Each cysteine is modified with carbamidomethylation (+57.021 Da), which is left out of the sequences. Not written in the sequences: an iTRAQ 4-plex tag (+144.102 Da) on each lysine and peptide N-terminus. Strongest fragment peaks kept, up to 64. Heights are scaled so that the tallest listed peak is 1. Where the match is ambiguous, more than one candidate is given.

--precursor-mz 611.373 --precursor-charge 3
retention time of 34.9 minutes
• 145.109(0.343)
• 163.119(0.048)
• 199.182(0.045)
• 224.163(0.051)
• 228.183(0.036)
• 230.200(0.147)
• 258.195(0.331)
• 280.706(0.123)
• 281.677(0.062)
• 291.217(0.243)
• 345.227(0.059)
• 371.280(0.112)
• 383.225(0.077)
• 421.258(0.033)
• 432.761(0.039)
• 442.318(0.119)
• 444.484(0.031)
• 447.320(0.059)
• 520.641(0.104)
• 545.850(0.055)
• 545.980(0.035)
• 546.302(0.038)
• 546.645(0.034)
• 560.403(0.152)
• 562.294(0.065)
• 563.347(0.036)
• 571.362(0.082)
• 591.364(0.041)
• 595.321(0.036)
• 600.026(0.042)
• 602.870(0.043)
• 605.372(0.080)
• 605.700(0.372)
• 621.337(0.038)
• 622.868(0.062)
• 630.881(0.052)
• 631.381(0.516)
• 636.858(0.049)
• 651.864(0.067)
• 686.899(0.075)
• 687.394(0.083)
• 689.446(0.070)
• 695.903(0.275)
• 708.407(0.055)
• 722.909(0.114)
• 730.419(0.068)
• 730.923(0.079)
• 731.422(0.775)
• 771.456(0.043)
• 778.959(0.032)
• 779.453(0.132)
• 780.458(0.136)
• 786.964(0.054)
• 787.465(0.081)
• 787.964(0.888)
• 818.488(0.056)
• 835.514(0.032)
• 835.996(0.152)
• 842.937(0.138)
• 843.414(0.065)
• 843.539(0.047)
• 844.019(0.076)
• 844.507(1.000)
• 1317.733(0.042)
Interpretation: LIAEGNKEELRK (almost certain)
Chemical formula: C72[13C]9H142N21[15N]3O23
Intensity explained: 65%
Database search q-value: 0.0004
Source protein: Phosphopentomutase (PGM2, Q96G03)
Stretches of unproven order: none
Interpreted peaks:
787.964 y11^2
731.422 y10^2
631.381 y8^2
605.700 p-17^3
145.109 cleaved tag
258.195 b1
695.903 y9^2
291.217 y1
560.403 y3
230.200 a1
779.453 y11-17^2
280.706 y3^2
442.318 b3
722.909 y10-17^2
371.280 b2
687.394 y9-17^2
571.362 b4
605.372 p-18^3
686.899 y9-18^2
689.446 y4
622.868 y8-17^2
447.320 y2
345.227 y4^2
818.488 y5
545.850 y6^2
224.163 y2^2
636.858 b9^2
602.870 y7^2
771.456 b11^2
778.959 y11-18^2

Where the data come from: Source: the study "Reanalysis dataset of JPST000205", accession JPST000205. Sample origin: Homo sapiens. Recorded for this sample: strain: HCT116; material: cells; health: colorectal cancer; itraq mix: metastatic clone (116, 117) vs non-metastatic parent clone (114, 115). Digestion: trypsin. The mass spectrometer was LTQ Orbitrap Velos.